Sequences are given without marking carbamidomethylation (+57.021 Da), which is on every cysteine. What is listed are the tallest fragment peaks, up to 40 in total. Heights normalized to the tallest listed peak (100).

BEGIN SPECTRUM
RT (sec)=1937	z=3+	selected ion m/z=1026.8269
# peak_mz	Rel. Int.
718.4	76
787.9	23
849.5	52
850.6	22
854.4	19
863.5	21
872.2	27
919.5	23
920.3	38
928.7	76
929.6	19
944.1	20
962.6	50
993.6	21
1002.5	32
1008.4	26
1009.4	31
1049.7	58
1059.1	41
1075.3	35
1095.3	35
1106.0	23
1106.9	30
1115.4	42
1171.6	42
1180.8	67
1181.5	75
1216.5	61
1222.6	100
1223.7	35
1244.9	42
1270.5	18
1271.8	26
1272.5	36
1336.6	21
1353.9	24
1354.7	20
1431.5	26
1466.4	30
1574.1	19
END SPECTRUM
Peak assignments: y8 (718.4) | y9 (849.5) | y10 (962.6) | y12 (1222.6) | y15 (1574.1) | y20(2+) (1095.3) | y23(2+) (1216.5) | y24(3+) (854.4) | b17(2+) (1002.5) | b18(2+) (1059.1) | b19(2+) (1115.4) | b22(2+) (1244.9) | b26(2+) (1431.5) | y18-H2O(2+) (944.1) | y24-H2O(2+) (1271.8) | b15-H2O(2+) (863.5) | b17-H2O(2+) (993.6) | y9 M+1 (850.6) | y12 M+1 (1223.7)
Likeliest peptide: EELFQGDAFHQ[+0.9840]SDTHIFIIMGASGDLAK
Match confidence: 45%
Lower-ranked matches: EELFQ[+0.9840]GDAFHQSDTHIFIIMGASGDLAK, 5%; another sequence or form, 50%
These differ only in where the modification sits.

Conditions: The material is from Homo sapiens. Recorded for this sample: strain: HEK293T; material: Flag-immunopurified G6PD from cells; genotype: G6PD site-specific acetyl-lysine K89; extract: in-gel trypsin digest of G6PD band. Protein digestion was performed with trypsin. Acquired on LTQ Orbitrap with CID. Low-resolution MS/MS; allow 0.5 m/z on fragment masses.